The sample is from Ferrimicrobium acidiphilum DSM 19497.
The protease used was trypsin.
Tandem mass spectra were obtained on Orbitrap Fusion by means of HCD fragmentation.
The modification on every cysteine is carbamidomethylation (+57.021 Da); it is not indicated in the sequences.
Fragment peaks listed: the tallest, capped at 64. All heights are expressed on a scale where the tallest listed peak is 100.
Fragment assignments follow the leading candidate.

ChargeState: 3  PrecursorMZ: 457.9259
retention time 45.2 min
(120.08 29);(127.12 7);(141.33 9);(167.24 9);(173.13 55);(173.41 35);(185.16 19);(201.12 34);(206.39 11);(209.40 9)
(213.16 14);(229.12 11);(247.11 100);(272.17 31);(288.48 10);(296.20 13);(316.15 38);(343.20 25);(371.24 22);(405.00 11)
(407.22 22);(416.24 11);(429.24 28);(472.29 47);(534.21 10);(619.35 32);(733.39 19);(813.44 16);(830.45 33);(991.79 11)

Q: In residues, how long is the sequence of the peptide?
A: The peptide has 12 residues.

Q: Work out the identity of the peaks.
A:
272.17 → y2 +PR
371.24 → y3 +V
472.29 → y4 +T
619.35 → y5 +F
733.39 → y6 +N
830.45 → y7 +P
201.12 → b2 +SL
316.15 → b3 +D
429.24 → b4 +L
813.44 → y7-NH3
407.22 → y7-NH3++
173.13 → a2
229.12 → int. LD
120.08 → immonium F

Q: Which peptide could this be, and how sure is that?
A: {"SLDLIPNFTVPR": "99%"}

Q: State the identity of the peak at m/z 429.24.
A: The ion at m/z 429.24 is b4, corresponding to the first 4 residues (SLDL), charge 1+.

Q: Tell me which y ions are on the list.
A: y2, y3, y4, y5, y6 and y7.

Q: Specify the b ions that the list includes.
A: b2, b3 and b4.

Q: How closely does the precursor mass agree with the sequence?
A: The expected m/z is 457.9259, making the error +0.1 ppm.